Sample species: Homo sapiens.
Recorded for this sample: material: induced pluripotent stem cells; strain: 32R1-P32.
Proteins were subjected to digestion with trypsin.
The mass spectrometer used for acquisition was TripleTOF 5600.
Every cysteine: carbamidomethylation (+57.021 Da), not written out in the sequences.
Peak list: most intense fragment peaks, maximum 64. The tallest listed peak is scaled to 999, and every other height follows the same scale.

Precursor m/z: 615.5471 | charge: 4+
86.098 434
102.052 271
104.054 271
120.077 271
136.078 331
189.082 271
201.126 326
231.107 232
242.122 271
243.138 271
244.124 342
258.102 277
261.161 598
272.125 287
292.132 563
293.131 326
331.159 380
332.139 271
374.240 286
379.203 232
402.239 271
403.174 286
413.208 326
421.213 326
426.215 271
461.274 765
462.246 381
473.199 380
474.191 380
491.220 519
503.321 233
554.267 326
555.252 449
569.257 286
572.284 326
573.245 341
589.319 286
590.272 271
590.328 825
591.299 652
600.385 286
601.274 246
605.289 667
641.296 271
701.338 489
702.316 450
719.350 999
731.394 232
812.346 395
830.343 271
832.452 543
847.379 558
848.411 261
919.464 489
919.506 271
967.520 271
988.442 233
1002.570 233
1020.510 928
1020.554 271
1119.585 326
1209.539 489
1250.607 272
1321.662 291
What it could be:
#1 TSTSNVEQYQAMVTSLEESLNK [99%]
Mods: none
Elemental formula: C102H167N27O41S
Error: +2.4 ppm
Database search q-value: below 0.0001
Protein's organism: Homo sapiens
Measured neutral mass: 2458.159 Da
Fragment matches: 719.350 y(6); 1020.510 y(9); 461.274 y(4); 847.379 b(8); 832.452 y(7); 491.220 QYQA internal; 701.338 y(6)-H2O; 919.464 y(8); 1209.539 b(11); 86.098 immonium L/I; 473.199 b(5)-H2O; 474.191 b(5)-NH3; 244.124 y(2)-NH3; 573.245 b(6)-NH3; 136.078 immonium Y; 1119.585 y(10); 1321.662 y(12); 272.125 b(3)-H2O; 374.240 y(3); 1250.607 y(11); 104.054 immonium M; 590.272 b(6); 830.343 b(8)-NH3